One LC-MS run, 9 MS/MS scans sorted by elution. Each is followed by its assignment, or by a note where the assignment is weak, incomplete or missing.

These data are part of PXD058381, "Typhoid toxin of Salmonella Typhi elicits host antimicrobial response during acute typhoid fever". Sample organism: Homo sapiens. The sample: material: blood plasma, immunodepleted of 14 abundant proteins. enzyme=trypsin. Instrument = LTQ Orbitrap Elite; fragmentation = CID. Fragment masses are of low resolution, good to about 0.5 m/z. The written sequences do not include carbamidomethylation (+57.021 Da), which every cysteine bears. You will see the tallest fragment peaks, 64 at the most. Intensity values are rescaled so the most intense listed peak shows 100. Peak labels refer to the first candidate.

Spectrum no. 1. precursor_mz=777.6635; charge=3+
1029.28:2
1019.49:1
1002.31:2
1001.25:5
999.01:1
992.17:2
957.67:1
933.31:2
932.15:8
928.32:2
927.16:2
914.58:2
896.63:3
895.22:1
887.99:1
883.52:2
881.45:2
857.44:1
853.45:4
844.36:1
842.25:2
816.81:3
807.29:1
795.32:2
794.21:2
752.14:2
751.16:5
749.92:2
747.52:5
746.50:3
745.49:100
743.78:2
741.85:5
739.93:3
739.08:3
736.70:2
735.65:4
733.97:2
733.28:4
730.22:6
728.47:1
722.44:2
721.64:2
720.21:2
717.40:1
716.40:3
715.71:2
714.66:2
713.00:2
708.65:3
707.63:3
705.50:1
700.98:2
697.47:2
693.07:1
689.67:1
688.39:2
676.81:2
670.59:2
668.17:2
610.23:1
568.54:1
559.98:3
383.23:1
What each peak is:
1001.25 → y8
716.40 → y12^2+
932.15 → y16^2+
1002.31 → y8 M+1
Shortlist:
* CNGHASLCNTNTGKCFCTTK: probable, 90%

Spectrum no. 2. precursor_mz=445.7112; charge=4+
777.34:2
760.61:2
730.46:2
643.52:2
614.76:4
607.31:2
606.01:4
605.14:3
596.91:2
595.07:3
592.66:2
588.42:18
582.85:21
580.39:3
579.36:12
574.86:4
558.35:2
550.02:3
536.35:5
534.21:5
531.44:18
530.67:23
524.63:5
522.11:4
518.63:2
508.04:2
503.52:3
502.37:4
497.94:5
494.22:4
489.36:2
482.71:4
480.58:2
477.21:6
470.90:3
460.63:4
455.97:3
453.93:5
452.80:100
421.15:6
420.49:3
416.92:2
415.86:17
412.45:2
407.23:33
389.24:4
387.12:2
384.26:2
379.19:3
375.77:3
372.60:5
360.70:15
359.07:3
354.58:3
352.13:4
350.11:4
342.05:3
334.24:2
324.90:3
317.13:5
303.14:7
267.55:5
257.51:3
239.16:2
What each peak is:
534.21 → y4
452.80 → y7^2+ +TRL
530.67 → y9^2+ +GV
588.42 → y10^2+ +D
317.13 → b2 +RC
477.21 → b3 +C
605.14 → b4 +Q
360.70 → b5^2+ +D
777.34 → b6 +G
579.36 → y10-H2O^2+
Shortlist:
* RCCQDGVTRLPMMR: confident, 99%

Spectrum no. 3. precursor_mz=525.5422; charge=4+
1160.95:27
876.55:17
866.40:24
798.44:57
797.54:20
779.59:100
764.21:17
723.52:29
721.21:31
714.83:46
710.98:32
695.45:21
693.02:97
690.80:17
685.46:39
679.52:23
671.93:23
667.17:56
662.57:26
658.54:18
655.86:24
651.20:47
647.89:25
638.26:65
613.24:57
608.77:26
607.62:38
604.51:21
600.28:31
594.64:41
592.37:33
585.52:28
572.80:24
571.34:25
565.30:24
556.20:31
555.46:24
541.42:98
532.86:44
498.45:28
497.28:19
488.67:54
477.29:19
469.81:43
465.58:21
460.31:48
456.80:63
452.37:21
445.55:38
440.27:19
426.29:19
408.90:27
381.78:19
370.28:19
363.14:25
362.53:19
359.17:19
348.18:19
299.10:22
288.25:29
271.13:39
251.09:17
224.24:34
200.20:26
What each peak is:
594.64 → y11^2+
651.20 → y12^2+ +L
541.42 → b5
798.44 → b8 +VTG
556.20 → b11^2+ +LTV
613.24 → b12^2+ +N
604.51 → b12-H2O^2+
Shortlist:
* LIQDAVTGLTVNGQITGDKR: probable, 90%

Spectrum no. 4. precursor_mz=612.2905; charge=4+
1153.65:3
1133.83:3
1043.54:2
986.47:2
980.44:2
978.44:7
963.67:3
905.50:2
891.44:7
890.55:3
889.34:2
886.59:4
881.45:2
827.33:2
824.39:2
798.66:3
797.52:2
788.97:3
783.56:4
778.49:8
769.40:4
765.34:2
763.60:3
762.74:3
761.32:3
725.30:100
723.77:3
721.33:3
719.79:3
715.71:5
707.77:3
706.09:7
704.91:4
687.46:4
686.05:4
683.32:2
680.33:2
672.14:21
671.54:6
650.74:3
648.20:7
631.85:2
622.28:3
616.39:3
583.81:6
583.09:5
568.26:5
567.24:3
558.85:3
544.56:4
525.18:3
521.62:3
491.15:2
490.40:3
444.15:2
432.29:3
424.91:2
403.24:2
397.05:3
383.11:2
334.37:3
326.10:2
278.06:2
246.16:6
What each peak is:
403.24 → y3 +KQK
490.40 → y4 +S
631.85 → y11^2+
672.14 → y17^3+
725.30 → y18^3+ +C
Shortlist:
* CLCACPFKFEGIACEISKQK: confident, 99%

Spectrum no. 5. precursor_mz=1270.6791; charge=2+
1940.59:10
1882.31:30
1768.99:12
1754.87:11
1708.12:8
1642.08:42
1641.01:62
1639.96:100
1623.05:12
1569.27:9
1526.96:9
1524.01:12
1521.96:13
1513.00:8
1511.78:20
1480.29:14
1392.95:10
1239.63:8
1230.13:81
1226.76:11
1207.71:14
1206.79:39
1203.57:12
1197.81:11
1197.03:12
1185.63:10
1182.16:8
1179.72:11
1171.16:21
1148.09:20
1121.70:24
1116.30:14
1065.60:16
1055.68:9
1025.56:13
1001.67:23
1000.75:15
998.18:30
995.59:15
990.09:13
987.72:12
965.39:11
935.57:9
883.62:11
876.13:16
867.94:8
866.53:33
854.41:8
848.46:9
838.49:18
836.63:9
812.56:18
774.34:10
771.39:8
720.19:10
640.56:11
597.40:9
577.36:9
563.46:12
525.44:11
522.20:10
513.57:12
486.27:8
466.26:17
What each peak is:
774.34 → y7
1000.75 → y9 +PE
1639.96 → y15
1882.31 → y17 +NK
998.18 → y18^2+ +I
1055.68 → b10
1623.05 → y15-NH3
883.62 → b8-H2O
1524.01 → b14-NH3
1641.01 → y15 M+1
Shortlist:
* EAVMDINKPGPLFKPENGLLETK: probable, 90%

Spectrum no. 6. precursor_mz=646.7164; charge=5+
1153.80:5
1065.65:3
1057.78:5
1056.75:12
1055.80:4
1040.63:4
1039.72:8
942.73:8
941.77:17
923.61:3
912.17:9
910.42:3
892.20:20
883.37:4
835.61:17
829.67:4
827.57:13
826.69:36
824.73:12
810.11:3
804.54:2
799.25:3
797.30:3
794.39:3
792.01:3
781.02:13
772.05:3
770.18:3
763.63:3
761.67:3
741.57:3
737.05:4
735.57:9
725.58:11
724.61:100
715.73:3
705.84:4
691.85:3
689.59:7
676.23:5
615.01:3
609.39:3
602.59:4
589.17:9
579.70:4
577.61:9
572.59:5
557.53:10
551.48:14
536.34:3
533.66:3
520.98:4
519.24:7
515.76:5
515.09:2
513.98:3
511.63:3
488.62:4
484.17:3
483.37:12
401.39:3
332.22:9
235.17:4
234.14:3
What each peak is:
724.61 → y13^2+
781.02 → y14^2+ +L
824.73 → y15^2+ +S
483.37 → b8^2+
735.57 → b12^2+
835.61 → b14^2+ +LS
557.53 → b14^3+
892.20 → b15^2+ +L
826.69 → b14-H2O^2+
Shortlist:
* WSHPPSCIKTDCLSLPSFENAIPMGEKK: probable, 90%

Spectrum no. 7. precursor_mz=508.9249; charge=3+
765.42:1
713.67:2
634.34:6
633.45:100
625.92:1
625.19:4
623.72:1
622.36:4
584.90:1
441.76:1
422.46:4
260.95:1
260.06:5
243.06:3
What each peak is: -
Shortlist: unknown

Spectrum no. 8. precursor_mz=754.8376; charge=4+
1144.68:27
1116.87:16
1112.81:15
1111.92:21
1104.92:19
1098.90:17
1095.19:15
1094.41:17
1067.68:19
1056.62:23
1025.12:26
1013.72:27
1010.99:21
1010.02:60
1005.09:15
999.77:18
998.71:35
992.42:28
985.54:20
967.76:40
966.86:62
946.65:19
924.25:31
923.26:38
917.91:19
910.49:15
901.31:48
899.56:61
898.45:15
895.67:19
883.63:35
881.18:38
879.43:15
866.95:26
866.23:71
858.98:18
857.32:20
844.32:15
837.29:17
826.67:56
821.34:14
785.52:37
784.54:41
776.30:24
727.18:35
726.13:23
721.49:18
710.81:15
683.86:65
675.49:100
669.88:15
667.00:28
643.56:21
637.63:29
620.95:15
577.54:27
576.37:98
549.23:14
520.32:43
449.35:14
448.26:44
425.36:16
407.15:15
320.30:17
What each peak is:
448.26 → y3 +CIR
576.37 → y4 +Q
675.49 → y5 +V
946.65 → y8 +GDV
866.23 → y14^2+
923.26 → y15^2+ +N
966.86 → y16^2+ +S
1010.02 → y17^2+ +S
899.56 → b8
998.71 → b9 +V
425.36 → b4-H2O
1067.68 → b10-H2O
1144.68 → a11
784.54 → b7 or y13^2+
449.35 → y3 M+1
577.54 → y4 M+1
999.77 → b9 M+1
Shortlist:
* ELISLVEDVSSNYDGCCEGDVVQCIR: probable, 90%

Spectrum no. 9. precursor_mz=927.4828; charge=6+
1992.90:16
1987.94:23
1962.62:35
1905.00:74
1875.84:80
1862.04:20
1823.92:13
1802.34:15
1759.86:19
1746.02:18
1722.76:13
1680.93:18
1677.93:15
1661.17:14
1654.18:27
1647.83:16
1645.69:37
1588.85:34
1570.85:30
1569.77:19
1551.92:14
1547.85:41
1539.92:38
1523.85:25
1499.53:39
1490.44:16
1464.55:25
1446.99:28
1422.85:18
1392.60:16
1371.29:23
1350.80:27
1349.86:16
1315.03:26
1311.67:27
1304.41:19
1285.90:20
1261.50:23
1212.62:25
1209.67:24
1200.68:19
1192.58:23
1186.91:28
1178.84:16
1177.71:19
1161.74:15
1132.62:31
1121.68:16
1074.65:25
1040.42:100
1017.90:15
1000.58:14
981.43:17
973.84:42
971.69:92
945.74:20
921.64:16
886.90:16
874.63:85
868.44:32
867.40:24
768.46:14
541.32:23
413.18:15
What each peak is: -
Shortlist: no reliable match